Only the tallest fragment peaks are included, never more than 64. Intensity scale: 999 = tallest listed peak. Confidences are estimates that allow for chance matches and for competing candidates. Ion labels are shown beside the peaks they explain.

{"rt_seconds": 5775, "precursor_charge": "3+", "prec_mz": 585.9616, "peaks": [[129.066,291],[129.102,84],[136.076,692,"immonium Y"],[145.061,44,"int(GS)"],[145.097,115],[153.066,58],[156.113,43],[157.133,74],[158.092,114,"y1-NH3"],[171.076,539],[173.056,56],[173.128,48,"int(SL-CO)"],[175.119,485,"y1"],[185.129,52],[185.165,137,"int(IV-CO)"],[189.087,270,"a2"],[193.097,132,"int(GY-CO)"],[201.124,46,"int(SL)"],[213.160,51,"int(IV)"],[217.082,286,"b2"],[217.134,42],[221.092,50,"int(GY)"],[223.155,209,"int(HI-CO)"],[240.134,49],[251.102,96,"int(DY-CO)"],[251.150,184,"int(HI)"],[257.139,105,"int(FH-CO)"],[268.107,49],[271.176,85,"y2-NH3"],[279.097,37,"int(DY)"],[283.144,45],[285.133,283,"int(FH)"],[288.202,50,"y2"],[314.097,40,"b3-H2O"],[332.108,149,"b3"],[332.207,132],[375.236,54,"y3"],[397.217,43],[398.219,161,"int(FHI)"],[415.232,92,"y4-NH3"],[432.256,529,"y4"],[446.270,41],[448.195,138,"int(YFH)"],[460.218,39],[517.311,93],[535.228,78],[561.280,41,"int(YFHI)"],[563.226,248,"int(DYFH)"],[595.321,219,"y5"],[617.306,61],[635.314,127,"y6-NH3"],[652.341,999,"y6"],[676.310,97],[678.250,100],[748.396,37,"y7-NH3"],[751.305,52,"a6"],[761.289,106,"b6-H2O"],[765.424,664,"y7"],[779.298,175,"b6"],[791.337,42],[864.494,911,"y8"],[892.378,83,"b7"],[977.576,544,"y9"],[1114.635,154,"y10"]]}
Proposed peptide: TDDYFHIVLGYGSLR (prob. 0.70); else TDDYFHLVLGYGSLR (prob. 0.30)
These differ only by I and L, which have the same mass.
Precursor neutral mass: 1754.863 Da

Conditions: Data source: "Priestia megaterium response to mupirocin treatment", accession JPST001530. The sample originates from Priestia megaterium NBRC 15308 = ATCC 14581. The sample: strain: NBRC 15308 (ATCC 14581). Proteins were proteolysed with trypsin. These spectra were measured on Q Exactive.